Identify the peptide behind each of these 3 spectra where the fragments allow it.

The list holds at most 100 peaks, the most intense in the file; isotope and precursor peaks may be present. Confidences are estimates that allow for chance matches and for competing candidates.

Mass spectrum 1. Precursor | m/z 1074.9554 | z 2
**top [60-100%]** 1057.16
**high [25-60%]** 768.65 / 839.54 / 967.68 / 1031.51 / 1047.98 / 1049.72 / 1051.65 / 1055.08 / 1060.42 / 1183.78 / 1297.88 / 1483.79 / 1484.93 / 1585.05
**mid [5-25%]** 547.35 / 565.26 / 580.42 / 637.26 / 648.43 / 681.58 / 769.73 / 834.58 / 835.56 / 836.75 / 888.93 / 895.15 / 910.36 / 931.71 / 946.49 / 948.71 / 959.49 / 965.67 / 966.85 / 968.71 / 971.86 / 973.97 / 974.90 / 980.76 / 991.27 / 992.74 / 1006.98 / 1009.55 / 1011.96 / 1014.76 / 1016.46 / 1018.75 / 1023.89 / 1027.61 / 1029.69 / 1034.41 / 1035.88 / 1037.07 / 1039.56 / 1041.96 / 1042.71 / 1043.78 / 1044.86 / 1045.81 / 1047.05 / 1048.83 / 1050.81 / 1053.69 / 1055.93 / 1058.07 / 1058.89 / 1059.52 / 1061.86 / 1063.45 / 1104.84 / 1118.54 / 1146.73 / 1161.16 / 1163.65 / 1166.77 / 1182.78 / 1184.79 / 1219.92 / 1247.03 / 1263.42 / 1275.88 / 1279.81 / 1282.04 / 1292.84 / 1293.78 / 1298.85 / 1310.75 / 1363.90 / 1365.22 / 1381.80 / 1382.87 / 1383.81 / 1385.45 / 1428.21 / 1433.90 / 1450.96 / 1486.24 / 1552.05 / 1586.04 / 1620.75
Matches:
1) DSGTGFTWNTDGAASTSSSDGK | 0.99
Chemical formula: C87H129N25O39
Theoretical neutral mass: 2147.8879 Da
Share of listed intensity explained: 37%
Explained peaks: 580.42 y6 | 681.58 y7 | 768.65 y8 | 839.54 y9 | 967.68 y11 | 1183.78 y13 | 1297.88 y14 | 1483.79 y15 | 1585.05 y16 | 895.15 y18++ | 1182.78 b11 | 1310.75 b13 | 1381.80 b14 | 547.35 b6-H2O | 648.43 b7-H2O | 834.58 b8-H2O | 948.71 b9-H2O | 1049.72 b10-H2O | 1292.84 b13-H2O | 1293.78 b13-NH3 | 1363.90 b14-H2O | 1552.05 b16-H2O | 769.73 y8 isotope | 968.71 y11 isotope | 1050.81 b10-H2O isotope | 1184.79 y13 isotope | 1298.85 y14 isotope | 1382.87 b14 isotope | 1484.93 y15 isotope | 1586.04 y16 isotope

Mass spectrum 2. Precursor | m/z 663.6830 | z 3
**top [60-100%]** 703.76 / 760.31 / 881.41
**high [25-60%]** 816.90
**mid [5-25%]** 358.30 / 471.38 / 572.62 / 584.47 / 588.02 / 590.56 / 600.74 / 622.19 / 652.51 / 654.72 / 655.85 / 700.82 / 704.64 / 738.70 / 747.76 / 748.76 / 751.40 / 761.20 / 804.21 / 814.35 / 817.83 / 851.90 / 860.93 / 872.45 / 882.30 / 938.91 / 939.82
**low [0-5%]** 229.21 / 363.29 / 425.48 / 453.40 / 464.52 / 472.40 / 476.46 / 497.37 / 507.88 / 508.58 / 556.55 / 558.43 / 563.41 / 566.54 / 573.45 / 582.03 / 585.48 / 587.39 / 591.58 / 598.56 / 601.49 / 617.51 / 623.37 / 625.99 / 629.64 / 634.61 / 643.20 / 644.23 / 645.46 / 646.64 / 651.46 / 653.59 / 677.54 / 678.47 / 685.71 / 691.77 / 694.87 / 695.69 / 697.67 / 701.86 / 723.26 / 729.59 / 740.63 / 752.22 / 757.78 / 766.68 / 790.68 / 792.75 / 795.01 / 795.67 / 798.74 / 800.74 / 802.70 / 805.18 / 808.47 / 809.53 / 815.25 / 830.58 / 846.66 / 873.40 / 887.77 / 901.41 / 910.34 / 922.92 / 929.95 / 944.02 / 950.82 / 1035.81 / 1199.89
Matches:
1) LDELIYVESHLSNISTR | 0.99
Chemical formula: C87H141N23O30
Theoretical neutral mass: 1988.0215 Da
Share of listed intensity explained: 59%
Explained peaks: 363.29 y3 | 476.46 y4 | 590.56 y5 | 677.54 y6 | 790.68 y7 | 464.52 y8++ | 507.88 y9++ | 572.62 y10++ | 622.19 y11++ | 703.76 y12++ | 760.31 y13++ | 816.90 y14++ | 881.41 y15++ | 588.02 y15+++ | 938.91 y16++ | 229.21 b2 | 358.30 b3 | 471.38 b4 | 584.47 b5 | 846.66 b7 | 600.74 b10++ | 700.82 b12++ | 453.40 b4-H2O | 472.40 b4 isotope | 585.48 b5 isotope | 591.58 y5 isotope | 678.47 y6 isotope

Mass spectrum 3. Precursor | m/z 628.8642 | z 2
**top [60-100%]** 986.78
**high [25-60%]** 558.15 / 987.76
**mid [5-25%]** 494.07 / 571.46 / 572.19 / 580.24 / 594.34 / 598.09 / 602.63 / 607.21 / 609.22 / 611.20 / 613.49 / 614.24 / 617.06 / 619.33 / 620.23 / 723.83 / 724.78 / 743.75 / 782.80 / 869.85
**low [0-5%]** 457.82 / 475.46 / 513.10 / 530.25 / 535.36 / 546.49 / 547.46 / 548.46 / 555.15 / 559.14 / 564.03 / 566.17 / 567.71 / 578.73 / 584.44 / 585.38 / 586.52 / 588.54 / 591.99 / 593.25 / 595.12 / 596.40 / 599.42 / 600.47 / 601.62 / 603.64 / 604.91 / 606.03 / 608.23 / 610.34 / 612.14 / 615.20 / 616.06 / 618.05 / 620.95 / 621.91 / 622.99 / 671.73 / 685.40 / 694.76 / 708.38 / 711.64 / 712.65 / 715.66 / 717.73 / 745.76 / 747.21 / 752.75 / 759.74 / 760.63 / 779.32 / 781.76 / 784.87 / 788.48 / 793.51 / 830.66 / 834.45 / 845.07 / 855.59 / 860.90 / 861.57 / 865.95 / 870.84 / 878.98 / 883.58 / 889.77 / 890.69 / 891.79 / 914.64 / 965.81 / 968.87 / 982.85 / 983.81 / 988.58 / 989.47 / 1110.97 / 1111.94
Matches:
1) QLLNEIATLNK | 0.55
Explained peaks: 788.48 y7

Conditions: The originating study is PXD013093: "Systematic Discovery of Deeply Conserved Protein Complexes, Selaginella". The sample analysed here came from Selaginella moellendorffii. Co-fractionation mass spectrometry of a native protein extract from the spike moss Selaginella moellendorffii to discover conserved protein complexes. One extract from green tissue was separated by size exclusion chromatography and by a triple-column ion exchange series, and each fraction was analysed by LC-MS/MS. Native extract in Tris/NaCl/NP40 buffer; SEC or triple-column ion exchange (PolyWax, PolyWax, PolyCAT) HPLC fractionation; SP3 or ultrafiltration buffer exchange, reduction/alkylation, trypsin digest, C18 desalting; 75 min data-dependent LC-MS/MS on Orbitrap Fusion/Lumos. Proteolysis was carried out with trypsin. Instrument | Orbitrap Fusion Lumos. The fragment scans are low resolution (about ±0.5 m/z).